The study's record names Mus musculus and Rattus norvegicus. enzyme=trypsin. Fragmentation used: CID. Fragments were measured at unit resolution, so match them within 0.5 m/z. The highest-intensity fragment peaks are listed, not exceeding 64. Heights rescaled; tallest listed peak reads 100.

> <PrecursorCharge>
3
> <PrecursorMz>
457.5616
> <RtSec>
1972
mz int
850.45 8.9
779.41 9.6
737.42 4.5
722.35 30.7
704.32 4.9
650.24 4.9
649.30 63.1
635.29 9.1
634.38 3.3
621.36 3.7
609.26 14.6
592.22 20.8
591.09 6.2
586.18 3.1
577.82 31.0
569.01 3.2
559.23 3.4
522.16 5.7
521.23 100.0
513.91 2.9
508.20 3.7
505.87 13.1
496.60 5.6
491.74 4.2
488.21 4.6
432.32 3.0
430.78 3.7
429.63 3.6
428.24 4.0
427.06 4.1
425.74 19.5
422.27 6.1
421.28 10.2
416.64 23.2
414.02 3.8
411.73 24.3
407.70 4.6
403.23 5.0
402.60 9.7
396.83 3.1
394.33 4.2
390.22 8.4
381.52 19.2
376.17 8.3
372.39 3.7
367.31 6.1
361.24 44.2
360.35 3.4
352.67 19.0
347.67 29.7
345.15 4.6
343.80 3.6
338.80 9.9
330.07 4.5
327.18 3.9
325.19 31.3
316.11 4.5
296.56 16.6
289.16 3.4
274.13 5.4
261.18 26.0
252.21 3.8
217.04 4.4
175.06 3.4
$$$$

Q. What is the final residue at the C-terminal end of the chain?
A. Arginine, symbol R.

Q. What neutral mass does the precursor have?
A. Computed: 1369.663 Da. Method: (m/z − 1.00728) × 3.

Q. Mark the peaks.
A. 175.06 is y1; 274.13 is y2; 361.24 is y3; 521.23 is y4; 261.18 is y4++; 649.30 is y6; 325.19 is y6++; 432.32 is y8++; 513.91 is y9++; 577.82 is y10++; 635.29 is y11++; 217.04 is b2; 345.15 is b3; 508.20 is b4; 609.26 is b5; 722.35 is b6; 779.41 is b7; 390.22 is b7++; 850.45 is b8; 425.74 is b8++; 505.87 is b9++; 327.18 is b3-H2O; 704.32 is b6-H2O; 352.67 is b6-H2O++; 416.64 is b8-H2O++; 592.22 is y5 or b5-NH3; 522.16 is y4 iso1; 650.24 is y6 iso1

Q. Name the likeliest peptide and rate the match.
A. TDKYTLGAC[+57.0215]SVR [almost certain, 99%]

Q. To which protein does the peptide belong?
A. LHFPL tetraspan subfamily member 3 protein (Lhfpl3, Q9CTN8, Mus musculus), residues 162 to 173 (shared; other genes: 1).

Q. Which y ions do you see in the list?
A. y1, y2, y3, y4, y6, y8, y9, y10 and y11.